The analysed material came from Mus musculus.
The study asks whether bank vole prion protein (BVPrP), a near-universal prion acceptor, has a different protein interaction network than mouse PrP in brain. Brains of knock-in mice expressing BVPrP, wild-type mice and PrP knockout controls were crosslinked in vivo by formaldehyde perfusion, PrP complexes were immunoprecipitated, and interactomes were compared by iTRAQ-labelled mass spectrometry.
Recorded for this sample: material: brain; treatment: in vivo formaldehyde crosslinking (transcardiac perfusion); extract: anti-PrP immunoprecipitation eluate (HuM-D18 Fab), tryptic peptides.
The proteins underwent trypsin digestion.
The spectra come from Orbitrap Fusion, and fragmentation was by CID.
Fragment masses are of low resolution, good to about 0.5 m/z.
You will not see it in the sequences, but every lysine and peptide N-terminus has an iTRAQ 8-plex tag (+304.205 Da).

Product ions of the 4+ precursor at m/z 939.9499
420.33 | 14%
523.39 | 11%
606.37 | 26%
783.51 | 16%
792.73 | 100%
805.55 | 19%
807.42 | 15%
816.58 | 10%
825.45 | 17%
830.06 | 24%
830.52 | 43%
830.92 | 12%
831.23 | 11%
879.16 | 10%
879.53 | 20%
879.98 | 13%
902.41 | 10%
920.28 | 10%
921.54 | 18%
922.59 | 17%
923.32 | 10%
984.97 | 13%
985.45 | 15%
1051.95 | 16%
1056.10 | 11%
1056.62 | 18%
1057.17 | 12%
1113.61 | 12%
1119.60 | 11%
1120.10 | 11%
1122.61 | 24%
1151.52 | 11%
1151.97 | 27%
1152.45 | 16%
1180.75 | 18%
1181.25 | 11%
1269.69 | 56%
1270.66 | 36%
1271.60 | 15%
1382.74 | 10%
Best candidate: DGEPIENEEEDDEKHIFSDDSSELTIR
Confidence: strong
Molecular formula: C144[13C]14H246N40[15N]2O63
Explained intensity: 49%
Cleavages seen: 8 of 26
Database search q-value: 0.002
Source protein: Neural cell adhesion molecule 1 (Ncam1, P13595)
Protein's organism: Mus musculus
Residues the ladder does not order: G2-E3, P4-I5, E6-K14, S18-D20, S21-R27
Peak annotations:
792.73: b15^3+
1269.69: y11
830.52: b16^3+
1270.66: y11 iso1
606.37: b3
1122.61: y10
805.55: y7
420.33: b1
984.97: b20^3+
1113.61: y26^3+
1119.60: b14^2+
1382.74: y12
816.58: b5